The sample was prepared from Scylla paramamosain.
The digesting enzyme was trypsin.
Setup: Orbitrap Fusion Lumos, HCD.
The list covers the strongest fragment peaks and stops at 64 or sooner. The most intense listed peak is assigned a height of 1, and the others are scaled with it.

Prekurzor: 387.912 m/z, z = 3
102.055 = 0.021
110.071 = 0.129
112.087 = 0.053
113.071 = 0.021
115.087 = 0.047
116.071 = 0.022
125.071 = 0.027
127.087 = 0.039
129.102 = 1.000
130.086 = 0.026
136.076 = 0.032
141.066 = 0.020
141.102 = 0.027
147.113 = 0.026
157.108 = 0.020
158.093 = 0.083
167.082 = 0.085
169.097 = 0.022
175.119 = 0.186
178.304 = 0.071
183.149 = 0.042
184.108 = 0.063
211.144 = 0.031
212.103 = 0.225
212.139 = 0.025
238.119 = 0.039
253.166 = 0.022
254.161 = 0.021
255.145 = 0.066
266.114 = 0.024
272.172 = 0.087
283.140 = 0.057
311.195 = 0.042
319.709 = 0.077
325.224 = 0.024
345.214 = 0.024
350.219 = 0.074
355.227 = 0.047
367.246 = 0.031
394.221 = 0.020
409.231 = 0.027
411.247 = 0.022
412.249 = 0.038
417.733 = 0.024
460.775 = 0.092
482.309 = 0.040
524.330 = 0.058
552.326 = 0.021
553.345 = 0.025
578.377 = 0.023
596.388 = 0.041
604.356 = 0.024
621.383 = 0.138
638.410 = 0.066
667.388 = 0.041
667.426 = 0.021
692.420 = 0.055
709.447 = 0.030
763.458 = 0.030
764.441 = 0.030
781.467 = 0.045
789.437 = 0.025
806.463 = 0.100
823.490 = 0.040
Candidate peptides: {"LKPNAPLRPR": "almost certain"}
Modifications: none; Calculated monoisotopic mass: 1160.7142 Da; Share of listed intensity explained: 32%; Cleavages seen: 7 of 9; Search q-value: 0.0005; Protein match: Calponin-homology (CH) domain-containing protein (O3P69_012876, A0AAW0TUK1); Protein positions: 263-272; Measured neutral mass: 1160.714 Da; Order taken from the database: P6-R8
Interpreted peaks:
mz,ion
112.09,imm(R-17)
157.11,y1-18
158.09,y1-17
175.12,y1
254.16,y2-18
255.15,y2-17
272.17,y2
283.14,internal PNA
319.71,y5^2+
350.22,y9^3+
355.23,y6^2+
367.25,internal PLR
411.25,y3-17
412.25,y7^2+
460.78,y8^2+
524.33,y4-17
638.41,y5
692.42,y6-17
709.45,y6
806.46,y7-17
823.49,y7